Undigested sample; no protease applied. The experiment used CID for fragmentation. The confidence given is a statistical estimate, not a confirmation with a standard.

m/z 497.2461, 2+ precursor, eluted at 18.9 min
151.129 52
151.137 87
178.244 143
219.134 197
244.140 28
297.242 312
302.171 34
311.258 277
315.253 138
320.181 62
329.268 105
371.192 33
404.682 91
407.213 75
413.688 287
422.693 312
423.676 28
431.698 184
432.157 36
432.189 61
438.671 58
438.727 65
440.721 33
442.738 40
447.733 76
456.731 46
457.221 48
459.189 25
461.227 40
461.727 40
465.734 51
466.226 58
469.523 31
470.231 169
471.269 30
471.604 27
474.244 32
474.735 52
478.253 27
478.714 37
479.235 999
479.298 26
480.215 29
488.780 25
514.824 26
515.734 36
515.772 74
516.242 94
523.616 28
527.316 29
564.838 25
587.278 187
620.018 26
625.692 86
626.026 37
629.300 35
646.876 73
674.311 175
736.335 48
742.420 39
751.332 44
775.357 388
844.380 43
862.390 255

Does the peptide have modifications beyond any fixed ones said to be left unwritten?
Nope.

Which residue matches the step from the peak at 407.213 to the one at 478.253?
The residue mass of alanine (A) is 71.037, which matches the gap of 71.040.

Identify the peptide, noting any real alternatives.
TREEASTSL
Est. probability: 99%

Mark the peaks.
219.13 y2 | 302.17 y3-18 | 320.18 y3 | 407.21 y4 | 422.69 b8-18^2 | 431.70 b8^2 | 478.25 y5 | 516.24 b4 | 587.28 b5 | 674.31 b6 | 736.34 y7 | 775.36 b7 | 844.38 b8-18 | 862.39 b8

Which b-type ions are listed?
b4, b5, b6, b7 and b8.

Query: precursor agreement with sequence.
Error +0.2 ppm vs. calculated m/z 497.2460.

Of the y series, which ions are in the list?
y2, y3, y4, y5 and y7.